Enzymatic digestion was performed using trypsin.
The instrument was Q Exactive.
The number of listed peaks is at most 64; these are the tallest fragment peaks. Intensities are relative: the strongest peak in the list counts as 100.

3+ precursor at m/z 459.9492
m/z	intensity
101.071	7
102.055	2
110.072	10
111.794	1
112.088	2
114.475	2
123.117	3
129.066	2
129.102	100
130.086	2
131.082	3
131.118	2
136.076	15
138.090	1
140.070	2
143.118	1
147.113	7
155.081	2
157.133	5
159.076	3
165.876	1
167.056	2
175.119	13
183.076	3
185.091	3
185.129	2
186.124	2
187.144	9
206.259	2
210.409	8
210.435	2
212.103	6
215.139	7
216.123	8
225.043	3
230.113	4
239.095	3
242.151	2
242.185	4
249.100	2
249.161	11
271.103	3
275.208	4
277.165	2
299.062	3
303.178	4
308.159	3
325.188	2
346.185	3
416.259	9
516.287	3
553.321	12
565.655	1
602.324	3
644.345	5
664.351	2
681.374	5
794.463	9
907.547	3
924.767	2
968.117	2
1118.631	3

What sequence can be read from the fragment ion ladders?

With a charge of 3+, the precursor at m/z 459.9492 amounts to 1376.826 Da as a neutral molecule.

y series, C-terminal residue first, counted from water plus a proton (19.018):
y1 175.119: +156.101 = R
y2 303.178: +128.059 = Q
y3 416.259: +113.081 = L/I
y4 553.321: +137.062 = H
y5 681.374: +128.053 = Q
y6 794.463: +113.089 = L/I
y7 907.547: +113.084 = L/I
Gap from the last y ion to MH+: 470.29 = residues left unassigned

From these steps alone: [470.29]LLQHLQR. L = Leu or Ile.

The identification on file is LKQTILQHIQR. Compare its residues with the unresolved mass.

470.29 Da is LKQT, whose residues add up to 470.285.
Its calculated mass is 1376.825 Da, and the precursor gives 1376.826.

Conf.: 99%
Assigned peaks:
y(1)	175.119
y(4)	553.321
imm(H)	110.072
y(6)	794.463
y(3)	416.259
imm(Q)	101.071
y(5)	681.374
y(2)	303.178
b(2)	242.185
y(7)	907.547
imm(R-NH3)	112.088
y(4)++	277.165
y(5)-NH3	664.351